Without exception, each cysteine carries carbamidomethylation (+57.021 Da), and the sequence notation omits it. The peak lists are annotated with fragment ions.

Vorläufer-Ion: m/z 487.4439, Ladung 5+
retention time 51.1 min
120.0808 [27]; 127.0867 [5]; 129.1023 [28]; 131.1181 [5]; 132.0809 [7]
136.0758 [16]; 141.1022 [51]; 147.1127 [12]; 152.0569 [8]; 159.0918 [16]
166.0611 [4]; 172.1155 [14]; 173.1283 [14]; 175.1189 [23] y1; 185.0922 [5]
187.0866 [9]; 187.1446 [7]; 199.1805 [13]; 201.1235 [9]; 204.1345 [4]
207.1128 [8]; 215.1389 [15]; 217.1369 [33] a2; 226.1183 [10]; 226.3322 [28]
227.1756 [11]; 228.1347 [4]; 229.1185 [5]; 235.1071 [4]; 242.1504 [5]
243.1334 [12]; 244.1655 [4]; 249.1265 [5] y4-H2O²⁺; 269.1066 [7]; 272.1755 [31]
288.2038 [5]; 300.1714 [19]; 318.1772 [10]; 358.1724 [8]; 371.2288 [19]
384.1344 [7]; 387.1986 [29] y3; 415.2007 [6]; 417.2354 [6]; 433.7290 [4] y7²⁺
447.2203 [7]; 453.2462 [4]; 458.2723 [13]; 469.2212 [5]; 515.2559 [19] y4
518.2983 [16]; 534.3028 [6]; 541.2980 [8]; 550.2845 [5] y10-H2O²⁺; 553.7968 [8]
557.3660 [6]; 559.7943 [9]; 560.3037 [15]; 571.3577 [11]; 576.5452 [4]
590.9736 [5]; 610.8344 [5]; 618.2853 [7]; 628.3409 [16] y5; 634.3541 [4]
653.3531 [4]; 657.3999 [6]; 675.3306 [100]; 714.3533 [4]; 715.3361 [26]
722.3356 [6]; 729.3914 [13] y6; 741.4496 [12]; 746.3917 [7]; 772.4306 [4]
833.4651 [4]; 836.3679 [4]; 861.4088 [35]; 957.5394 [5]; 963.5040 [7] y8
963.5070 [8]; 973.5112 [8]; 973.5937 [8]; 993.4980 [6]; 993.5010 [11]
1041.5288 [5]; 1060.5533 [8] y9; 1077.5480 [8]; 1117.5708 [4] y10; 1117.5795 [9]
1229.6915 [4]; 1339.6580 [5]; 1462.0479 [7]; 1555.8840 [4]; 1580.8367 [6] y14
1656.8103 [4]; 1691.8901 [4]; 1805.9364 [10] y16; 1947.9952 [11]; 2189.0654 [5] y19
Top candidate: MIDMHPQLNVHGPPHTLQPDR, 99%
Mods: none; Precursor mass error: -0.4 ppm; Matched intensity: 17%; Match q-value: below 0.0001; Order taken from the database: M1-I2, D3-H5, P6-Q7, L8-H11, P19-D20

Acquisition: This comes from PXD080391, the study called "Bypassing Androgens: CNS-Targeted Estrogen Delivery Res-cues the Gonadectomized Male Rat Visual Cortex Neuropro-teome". The origin of the sample is Rattus norvegicus. The study asks how androgen deprivation by orchiectomy changes the visual cortex proteome of male Brown Norway rats. It also tests whether brain-targeted estradiol delivery from DHED prodrug eye drops reverses these changes. The discovery comparison is intact (naive) versus orchiectomized rats, n=5 each; a second set compares orchiectomized rats given DHED or vehicle eye drops for 21 days. Recorded for this sample: strain: Brown Norway; material: visual cortex. The proteins were cleaved with trypsin. The instrument in this experiment was Orbitrap Exploris 480.